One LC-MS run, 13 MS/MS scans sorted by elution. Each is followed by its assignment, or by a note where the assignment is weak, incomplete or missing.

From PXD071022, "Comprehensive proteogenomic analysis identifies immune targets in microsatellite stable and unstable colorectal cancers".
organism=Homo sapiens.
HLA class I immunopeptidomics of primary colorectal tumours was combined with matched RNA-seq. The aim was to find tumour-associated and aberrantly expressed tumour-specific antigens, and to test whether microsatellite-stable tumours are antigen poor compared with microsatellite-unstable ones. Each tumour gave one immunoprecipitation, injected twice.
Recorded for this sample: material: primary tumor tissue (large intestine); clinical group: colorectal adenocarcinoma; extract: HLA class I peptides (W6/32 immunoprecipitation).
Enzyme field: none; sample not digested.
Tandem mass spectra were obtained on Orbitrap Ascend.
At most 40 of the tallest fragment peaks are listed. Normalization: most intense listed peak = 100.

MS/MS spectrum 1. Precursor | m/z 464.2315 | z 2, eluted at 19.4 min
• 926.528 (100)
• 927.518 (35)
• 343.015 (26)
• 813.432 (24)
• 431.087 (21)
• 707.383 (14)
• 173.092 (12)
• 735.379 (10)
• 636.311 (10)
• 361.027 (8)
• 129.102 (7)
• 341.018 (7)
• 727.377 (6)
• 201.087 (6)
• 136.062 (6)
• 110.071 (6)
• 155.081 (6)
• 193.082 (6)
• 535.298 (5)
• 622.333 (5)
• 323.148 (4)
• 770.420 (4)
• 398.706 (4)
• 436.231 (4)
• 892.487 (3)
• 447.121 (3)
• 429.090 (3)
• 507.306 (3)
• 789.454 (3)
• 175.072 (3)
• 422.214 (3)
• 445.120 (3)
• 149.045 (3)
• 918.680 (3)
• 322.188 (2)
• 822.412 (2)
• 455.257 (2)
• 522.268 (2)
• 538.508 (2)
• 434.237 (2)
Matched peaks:
* 193.082 = y2 +SS
* 727.377 = y7
* 201.087 = b2 +AE
* 522.268 = b5 +IAH
* 636.311 = b6 +N
* 735.379 = b7 +V
* 822.412 = b8 +S
* 175.072 = y2-H2O
* 173.092 = a2
* 707.383 = a7
* 110.071 = imm. H
Call: AEIAHNVSS
Est. probability: 0.90
Calculated mass: 926.4458 Da

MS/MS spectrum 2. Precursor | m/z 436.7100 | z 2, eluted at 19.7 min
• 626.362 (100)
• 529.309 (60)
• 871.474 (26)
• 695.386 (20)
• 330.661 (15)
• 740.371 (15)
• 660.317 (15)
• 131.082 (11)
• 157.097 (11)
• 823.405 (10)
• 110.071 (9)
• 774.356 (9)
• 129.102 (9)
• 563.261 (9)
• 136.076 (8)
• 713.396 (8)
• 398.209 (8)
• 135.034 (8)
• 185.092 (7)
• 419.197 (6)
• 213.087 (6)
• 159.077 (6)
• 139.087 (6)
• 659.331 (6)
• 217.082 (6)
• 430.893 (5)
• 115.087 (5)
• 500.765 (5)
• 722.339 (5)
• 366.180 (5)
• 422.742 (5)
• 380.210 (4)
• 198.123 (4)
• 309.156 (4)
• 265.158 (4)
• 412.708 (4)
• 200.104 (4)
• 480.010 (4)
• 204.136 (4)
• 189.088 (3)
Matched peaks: none made
Call: none found

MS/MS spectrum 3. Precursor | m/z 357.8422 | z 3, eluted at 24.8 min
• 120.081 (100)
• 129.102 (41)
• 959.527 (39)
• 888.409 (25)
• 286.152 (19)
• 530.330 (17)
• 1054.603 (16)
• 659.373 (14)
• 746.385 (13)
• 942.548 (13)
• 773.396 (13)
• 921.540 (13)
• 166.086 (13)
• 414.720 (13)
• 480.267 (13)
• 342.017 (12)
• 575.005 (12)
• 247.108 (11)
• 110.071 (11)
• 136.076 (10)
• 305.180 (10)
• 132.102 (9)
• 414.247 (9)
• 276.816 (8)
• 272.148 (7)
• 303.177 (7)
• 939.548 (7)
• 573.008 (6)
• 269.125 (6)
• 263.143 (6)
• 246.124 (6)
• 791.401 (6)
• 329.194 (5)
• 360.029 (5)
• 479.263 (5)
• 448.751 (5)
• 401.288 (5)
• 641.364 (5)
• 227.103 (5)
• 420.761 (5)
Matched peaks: none made
Call: unidentified

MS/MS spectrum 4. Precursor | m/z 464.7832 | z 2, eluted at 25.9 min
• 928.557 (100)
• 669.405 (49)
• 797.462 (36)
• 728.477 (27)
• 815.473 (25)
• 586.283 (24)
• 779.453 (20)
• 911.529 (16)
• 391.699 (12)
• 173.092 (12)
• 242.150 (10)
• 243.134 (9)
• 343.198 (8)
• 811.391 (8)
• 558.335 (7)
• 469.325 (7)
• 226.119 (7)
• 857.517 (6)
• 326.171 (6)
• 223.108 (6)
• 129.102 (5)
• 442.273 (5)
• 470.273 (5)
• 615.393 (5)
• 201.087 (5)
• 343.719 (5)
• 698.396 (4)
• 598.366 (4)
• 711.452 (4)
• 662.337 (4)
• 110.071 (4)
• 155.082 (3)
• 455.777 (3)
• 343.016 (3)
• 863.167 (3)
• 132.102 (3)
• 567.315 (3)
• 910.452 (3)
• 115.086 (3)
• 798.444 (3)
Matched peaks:
* 132.102 = y1 +L
* 615.393 = y5
* 728.477 = y6 +I
* 857.517 = y7 +E
* 201.087 = b2 +AE
* 470.273 = b4 +IR
* 669.405 = b6 +AK
* 797.462 = b7 +Q
* 242.150 = y2-H2O
* 243.134 = y2-NH3
* 598.366 = y5-NH3
* 711.452 = y6-NH3
* 779.453 = b7-H2O
* 173.092 = a2
* 455.777 = p-H2O 2+
* 928.557 = p
* 469.325 = int. IRAK
Call: AEIRAKQL
Est. probability: 0.98
Calculated mass: 927.5502 Da

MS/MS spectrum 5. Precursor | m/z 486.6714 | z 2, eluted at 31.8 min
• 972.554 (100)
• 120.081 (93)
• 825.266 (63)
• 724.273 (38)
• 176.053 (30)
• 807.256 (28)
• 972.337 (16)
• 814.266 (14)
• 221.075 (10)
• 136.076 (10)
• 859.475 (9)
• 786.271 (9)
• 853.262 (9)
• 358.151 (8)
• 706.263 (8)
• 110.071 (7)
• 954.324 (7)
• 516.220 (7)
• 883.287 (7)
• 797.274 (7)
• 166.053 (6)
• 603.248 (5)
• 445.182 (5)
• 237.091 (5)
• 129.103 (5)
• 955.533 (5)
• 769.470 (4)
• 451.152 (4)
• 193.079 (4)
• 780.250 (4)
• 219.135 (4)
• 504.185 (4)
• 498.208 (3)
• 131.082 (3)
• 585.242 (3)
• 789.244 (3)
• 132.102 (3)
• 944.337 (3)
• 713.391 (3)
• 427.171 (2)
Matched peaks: none made
Call: unassigned

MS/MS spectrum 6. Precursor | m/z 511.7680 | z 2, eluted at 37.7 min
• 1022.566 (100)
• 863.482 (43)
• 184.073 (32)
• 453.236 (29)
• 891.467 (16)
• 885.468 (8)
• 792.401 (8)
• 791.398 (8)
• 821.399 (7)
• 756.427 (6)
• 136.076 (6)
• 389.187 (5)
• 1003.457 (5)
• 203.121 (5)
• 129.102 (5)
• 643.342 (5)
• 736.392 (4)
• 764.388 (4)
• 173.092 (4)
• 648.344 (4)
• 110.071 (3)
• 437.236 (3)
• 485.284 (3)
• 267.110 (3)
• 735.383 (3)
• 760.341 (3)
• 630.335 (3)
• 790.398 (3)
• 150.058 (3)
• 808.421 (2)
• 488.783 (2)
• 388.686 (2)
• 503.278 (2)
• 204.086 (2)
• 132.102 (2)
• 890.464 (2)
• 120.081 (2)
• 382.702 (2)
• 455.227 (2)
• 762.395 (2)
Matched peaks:
* 132.102 = y1 +L
* 643.342 = y5
* 756.427 = y6 +I
* 885.468 = y7 +E
* 267.110 = b2 +HE
* 762.395 = b6
* 110.071 = imm. H
Call: HEIPREEL
Est. probability: 0.90
Calculated mass: 1021.5193 Da

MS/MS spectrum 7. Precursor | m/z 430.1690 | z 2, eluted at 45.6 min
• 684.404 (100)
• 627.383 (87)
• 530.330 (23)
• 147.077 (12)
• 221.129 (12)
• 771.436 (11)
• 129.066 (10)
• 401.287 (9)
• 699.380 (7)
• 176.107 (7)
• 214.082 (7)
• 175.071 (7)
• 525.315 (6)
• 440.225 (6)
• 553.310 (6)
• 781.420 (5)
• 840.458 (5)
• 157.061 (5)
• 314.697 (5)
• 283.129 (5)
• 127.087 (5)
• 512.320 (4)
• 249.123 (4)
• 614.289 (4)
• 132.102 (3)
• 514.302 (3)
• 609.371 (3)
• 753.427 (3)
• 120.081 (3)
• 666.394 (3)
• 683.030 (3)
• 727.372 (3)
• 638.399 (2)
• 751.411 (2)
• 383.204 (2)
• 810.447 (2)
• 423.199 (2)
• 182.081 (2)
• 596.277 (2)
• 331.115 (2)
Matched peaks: none made
Call: no peptide assigned
Several fragments fit a peptide of similar m/z: SSGPERIL/2 at m/z 429.74, with y1 132.102, b2 175.071, y3 401.287, y4 530.330, b6 614.289, y5 627.383, y6 684.404, b7 727.372, y7 771.436

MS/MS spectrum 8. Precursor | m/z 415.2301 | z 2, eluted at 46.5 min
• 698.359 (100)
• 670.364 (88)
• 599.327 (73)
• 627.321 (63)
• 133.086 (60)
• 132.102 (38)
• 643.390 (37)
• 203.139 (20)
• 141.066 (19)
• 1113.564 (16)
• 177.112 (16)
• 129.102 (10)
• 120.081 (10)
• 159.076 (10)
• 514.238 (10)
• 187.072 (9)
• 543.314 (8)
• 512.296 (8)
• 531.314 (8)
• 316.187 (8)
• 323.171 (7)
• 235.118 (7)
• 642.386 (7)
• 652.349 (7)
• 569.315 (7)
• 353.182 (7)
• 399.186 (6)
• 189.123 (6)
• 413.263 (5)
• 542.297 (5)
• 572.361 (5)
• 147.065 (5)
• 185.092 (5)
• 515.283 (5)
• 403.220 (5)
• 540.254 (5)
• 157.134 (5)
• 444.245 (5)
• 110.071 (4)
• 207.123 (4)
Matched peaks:
* 132.102 = y1 +L
* 203.139 = y2 +A
* 643.390 = y7
* 187.072 = b2 +GE
* 514.238 = b6
* 627.321 = b7 +L
* 698.359 = b8 +A
* 159.076 = a2
* 599.327 = a7
* 670.364 = a8
Call: GEGRGGLAL
Est. probability: 0.80

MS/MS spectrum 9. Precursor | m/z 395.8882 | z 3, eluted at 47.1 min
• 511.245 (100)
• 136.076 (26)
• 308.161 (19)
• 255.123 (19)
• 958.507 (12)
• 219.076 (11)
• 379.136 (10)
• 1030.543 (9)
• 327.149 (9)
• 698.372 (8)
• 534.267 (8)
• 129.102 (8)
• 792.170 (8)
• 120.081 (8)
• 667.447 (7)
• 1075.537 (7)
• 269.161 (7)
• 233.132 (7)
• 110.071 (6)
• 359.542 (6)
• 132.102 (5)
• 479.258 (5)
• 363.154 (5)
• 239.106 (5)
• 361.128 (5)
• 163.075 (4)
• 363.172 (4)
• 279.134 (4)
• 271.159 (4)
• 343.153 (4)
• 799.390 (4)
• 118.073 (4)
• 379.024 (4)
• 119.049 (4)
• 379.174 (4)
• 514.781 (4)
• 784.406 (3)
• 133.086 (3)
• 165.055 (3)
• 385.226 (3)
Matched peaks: none made
Call: no peptide assigned

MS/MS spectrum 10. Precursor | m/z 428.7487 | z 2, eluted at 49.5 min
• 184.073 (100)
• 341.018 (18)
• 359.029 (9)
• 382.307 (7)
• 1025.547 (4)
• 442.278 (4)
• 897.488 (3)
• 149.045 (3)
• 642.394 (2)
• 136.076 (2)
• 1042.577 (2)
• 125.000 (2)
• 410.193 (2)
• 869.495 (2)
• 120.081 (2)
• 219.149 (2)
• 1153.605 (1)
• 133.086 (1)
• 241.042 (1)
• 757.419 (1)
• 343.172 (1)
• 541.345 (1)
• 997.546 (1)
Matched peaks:
* 442.278 = y4
* 541.345 = y5 +V
* 642.394 = y6 +T
* 757.419 = y7 +D
Call: VDTVGPRL
Est. probability: 0.90
Calculated mass: 855.4814 Da

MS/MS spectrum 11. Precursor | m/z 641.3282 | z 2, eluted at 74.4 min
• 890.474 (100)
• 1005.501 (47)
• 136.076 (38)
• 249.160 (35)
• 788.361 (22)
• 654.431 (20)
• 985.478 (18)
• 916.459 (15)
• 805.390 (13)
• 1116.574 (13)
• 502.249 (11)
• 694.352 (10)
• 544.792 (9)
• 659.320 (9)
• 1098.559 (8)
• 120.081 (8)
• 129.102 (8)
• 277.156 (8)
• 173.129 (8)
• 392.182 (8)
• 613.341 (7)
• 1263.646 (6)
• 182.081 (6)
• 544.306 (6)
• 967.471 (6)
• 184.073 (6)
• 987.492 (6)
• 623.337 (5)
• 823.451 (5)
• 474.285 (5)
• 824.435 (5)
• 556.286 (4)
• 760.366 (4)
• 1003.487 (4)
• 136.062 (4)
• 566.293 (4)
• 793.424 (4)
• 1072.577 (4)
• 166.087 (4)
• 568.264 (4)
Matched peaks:
* 166.087 = y1 +F
* 623.337 = y5
* 659.320 = b5
* 788.361 = b6 +E
* 916.459 = b7 +K
* 1003.487 = b8 +S
* 502.249 = b8 2+
* 1116.574 = b9 +L
* 985.478 = b8-H2O
* 1098.559 = b9-H2O
* 760.366 = a6
* 120.081 = imm. F
Call: REMEIEKSLF
Est. probability: 0.90
Calculated mass: 1280.6435 Da

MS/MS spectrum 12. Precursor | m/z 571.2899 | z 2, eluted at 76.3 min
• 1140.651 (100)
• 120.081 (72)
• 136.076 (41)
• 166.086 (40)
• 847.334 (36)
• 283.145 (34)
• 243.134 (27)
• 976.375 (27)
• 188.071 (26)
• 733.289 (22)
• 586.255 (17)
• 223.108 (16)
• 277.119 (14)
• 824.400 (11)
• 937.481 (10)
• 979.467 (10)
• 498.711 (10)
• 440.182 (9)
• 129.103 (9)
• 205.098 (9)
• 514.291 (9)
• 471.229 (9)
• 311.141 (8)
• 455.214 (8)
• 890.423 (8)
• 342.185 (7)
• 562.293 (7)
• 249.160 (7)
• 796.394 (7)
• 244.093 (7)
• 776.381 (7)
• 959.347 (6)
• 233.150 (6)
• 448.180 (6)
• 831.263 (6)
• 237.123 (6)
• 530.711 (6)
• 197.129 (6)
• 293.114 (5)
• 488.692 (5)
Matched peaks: none made
Call: unknown
Several fragments fit a peptide of similar m/z: MPLEDM(+15.99)NEF/2 at m/z 571.23, with y1 166.086, b3 342.185, b4 471.229, b5 586.255, b6 733.289, b7 847.334, b8 976.375

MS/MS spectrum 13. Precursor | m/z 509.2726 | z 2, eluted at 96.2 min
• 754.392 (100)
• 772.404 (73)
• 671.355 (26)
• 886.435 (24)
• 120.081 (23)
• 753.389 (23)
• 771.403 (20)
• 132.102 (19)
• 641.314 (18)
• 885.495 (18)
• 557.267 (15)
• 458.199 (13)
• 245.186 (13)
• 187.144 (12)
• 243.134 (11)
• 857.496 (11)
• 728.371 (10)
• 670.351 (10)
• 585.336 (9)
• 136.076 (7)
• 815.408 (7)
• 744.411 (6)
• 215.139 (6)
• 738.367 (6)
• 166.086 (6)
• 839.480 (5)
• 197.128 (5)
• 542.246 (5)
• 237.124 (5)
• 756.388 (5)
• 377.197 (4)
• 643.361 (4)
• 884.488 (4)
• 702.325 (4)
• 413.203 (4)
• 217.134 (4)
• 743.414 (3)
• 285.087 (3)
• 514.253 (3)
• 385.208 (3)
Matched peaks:
* 132.102 = y1 +L
* 585.336 = b5
* 771.403 = b6 +W
* 886.435 = b7 +D
* 753.389 = b6-H2O
* 754.392 = b6-NH3
Call: SERVLWDL
Est. probability: 0.40